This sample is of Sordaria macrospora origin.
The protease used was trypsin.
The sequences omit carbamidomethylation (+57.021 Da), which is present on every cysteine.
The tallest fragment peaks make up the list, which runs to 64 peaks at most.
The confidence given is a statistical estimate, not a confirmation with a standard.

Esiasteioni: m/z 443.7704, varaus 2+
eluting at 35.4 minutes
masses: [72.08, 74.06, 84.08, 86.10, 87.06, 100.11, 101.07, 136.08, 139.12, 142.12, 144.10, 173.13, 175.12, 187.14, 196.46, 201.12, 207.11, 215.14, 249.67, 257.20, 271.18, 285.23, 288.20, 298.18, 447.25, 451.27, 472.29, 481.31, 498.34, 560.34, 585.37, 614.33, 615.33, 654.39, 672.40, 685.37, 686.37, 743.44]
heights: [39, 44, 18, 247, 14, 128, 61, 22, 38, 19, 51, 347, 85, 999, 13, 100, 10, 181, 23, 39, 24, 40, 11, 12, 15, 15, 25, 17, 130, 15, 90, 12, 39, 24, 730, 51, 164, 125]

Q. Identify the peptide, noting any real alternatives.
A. TLSSPLLR
ID confidence: firm, 99%

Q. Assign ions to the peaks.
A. 74.06 is a1, 86.10 is immonium L/I, 173.13 is int(LS-CO), 175.12 is y1, 187.14 is a2, 201.12 is int(LS), 215.14 is b2, 249.67 is y4^2, 271.18 is y2-NH3, 288.20 is y2, 298.18 is int(SPL), 481.31 is y4-NH3, 498.34 is y4, 585.37 is y5, 654.39 is y6-H2O, 672.40 is y6

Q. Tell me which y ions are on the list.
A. y1, y2, y4, y5 and y6.

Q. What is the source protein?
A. Co-chaperone HscB C-terminal oligomerisation domain-containing protein (SMACR_00306, A0A8S9A543), residues 184 to 191.

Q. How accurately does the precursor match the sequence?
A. The calculated m/z comes out at 443.7715, for an error of -2.4 ppm.